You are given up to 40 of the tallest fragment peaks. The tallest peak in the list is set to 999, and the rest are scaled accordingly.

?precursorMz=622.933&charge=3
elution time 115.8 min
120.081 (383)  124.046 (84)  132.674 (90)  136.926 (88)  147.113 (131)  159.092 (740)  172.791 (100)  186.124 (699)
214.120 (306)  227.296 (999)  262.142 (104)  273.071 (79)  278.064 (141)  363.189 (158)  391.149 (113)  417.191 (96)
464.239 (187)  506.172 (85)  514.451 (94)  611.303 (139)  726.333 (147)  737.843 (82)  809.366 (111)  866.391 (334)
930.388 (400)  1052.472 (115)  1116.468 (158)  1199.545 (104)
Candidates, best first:
- NVLC(mmts)QFWGM(ox)DFTTDK: almost certain
Modifications: methylthio (MMTS) blocking on C4 and oxidation on M9 | Chemical formula: C82H119N19O25S3 | Bond coverage: 9 of 14 | Protein: Small ribosomal subunit protein eS1z (RPS3AA, Q9CAV0) | Taxon: Arabidopsis thaliana | Precursor neutral mass: 1865.777 Da
Fragment annotation:
120.081,Imm-F
147.113,y1+
159.092,Imm-W
186.124,a2+
214.120,b2+
262.142,y2+
278.064,int C(mmts)Q
363.189,y3+
391.149,int LC(mmts)Q
464.239,y4+
506.172,int WGM(ox)D
611.303,y5+
726.333,y6+
809.366,y7-CH4SO+
866.391,y8-CH4SO+
930.388,y8+
1052.472,y9-CH4SO+
1116.468,y9+
1199.545,y10-CH4SO+

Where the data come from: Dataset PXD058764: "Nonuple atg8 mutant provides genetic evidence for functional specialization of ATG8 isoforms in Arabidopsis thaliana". The analysed material came from Arabidopsis thaliana. Sample details: strain: Col-0; material: seedlings, 7-day-old; extract: streptavidin pull-down of biotinylated proteins, on-bead trypsin digest. The proteins were cleaved with trypsin. Instrument = Orbitrap Exploris 480; fragmentation = HCD.